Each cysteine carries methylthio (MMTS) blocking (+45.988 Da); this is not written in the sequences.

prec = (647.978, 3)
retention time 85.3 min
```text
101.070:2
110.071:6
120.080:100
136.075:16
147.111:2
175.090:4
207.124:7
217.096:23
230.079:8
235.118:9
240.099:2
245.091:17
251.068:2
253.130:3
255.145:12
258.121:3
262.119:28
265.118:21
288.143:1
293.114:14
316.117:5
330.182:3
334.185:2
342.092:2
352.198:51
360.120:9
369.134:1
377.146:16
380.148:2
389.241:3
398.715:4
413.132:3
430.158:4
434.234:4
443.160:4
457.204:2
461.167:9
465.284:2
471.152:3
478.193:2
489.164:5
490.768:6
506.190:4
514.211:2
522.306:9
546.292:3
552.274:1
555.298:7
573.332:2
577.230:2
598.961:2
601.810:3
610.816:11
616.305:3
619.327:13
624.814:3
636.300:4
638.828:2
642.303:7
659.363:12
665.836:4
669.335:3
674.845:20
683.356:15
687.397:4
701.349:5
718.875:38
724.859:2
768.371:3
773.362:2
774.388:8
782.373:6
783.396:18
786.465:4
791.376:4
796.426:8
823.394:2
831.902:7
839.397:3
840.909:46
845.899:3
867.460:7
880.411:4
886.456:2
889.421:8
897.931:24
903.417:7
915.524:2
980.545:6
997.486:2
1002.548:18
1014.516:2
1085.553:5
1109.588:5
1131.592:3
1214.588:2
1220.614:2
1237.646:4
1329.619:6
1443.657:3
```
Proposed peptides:
1. FNDEAQQQ[Deamidated]LAHHGLPHV, 0.99
Modifications: deamidation on Q8 | Matched intensity: 70% | Backbone bonds with an ion: 15 of 16 | Taxon: Heligmosomoides polygyrus | Neutral mass: 1940.912 Da
Explained peaks: 120.08 = immonium F, 352.20 = y3, 840.91 = y15++, 718.88 = y13++, 262.12 = b2, 897.93 = y16++, 674.85 = y12-NH3++, 783.40 = y14++, 245.09 = b2-NH3, 377.15 = b3, 683.36 = y12++, 619.33 = y11++, 659.36 = y6, 255.15 = y2, 610.82 = y11-NH3++, 522.31 = y5, 360.12 = b3-NH3, 235.12 = int PH, 796.43 = y7, 774.39 = y14-H2O++, 889.42 = y16-NH3++, 230.08 = int ND, 555.30 = y10++, 867.46 = y8, 642.30 = precursor-NH3+++, 831.90 = y15-H2O++, 207.12 = int PH-CO, 110.07 = immonium H, 980.55 = y9, 489.16 = b4-NH3, 1109.59 = y10, 316.12 = int DEA, 434.23 = y8++, 398.72 = y7++, 506.19 = b4, 430.16 = int NDEA, 1237.65 = y11, 330.18 = y6++, 465.28 = y4, 101.07 = immonium Q, 478.19 = a4, 577.23 = b5, 457.20 = int EAQQ, 334.19 = y3-H2O, 1220.61 = y11-NH3

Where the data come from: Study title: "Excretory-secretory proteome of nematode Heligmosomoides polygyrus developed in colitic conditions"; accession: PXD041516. The biological material was derived from Heligmosomoides polygyrus bakeri. Sample conditions: material: excretory-secretory products; time: L4 stage (6 days post infection). The protein sample was treated with trypsin for digestion. Spectra were acquired on LTQ Orbitrap Elite.